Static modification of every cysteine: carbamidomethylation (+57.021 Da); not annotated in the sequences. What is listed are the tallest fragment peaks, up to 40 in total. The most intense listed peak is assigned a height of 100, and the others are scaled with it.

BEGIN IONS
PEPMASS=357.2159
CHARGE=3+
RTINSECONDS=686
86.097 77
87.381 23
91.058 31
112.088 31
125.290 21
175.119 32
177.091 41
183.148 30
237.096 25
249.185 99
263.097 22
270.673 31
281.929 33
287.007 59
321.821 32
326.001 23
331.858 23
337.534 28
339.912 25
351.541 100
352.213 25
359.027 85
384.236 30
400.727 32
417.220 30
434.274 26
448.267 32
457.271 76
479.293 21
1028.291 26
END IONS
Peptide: RLNRLNQR
Estimated probability: 0.99
Molecular formula: C43H80N20O12; Calculated mass: 1068.6265 Da; Error: -0.5 ppm; From protein: Spore coat protein (Inner coat) (BATR1942_17800, A0ABM5M2W8); Protein positions: 96-103; Observed mass: 1068.626 Da
Explained peaks:
| m/z | ion |
|---|---|
| 175.119 | y1 |
| 417.220 | y3 |
| 400.727 | y6++ |
| 457.271 | y7++ |
| 384.236 | b3 |
| 270.673 | b4++ |
| 448.267 | b7++ |
| 351.541 | precursor-NH3+++ |
| 86.097 | L/I immonium |
| 112.088 | R-NH3 immonium |

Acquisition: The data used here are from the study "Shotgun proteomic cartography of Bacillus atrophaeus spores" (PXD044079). Sampled organism(s): Bacillus atrophaeus ATCC 9372. Conditions of this sample: strain: ATCC 9372; material: spores; extract: SDS-PAGE single band, trypsin digest. The peptides result from digestion with trypsin. The spectra were recorded on Q Exactive HF.